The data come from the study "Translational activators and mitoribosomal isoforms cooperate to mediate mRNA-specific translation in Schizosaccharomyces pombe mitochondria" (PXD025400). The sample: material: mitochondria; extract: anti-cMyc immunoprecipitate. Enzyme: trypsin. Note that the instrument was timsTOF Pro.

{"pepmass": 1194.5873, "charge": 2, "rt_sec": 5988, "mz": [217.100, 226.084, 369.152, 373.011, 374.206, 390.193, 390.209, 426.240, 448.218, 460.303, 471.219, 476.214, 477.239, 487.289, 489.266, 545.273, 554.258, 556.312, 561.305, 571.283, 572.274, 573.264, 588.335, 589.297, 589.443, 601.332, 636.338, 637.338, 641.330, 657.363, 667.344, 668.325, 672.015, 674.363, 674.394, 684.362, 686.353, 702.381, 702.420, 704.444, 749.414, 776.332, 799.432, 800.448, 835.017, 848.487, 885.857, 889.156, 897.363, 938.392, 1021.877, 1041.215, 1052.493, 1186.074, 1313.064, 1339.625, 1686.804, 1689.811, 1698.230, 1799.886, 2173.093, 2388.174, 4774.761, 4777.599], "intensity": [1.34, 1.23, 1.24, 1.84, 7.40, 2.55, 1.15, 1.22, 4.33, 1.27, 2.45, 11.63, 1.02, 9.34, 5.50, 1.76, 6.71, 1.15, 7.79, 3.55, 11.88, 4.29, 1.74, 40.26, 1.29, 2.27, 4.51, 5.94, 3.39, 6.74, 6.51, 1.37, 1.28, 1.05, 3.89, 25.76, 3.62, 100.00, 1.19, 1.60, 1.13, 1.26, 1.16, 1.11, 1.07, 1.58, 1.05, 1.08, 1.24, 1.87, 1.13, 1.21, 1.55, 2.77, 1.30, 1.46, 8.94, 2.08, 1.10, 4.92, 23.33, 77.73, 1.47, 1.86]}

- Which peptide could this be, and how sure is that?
  TNPYLIPSYFDDNVIFVNEK, probability 99%

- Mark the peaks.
  374.21: internal-PYL
390.19: y3
448.22: a4
476.21: b4
487.29: internal-PYLI
489.27: y4
561.31: a5
571.28: b5-H2O
572.27: b5-NH3
589.30: b5
636.34: y5
684.36: b6-H2O
702.38: b6
749.41: y6
799.43: b7
848.49: y7
1186.07: precursor-NH3++
1686.80: y14
1799.89: y15
2173.09: y18
2388.17: precursor

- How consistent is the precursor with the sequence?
  Against the calculated m/z of 1194.5915, the error is -3.5 ppm.

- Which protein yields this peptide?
  Cytochrome c oxidase subunit 1 (cox1, P07657), residues 490 to 509.

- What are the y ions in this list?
  y3, y4, y5, y6, y7, y14, y15 and y18.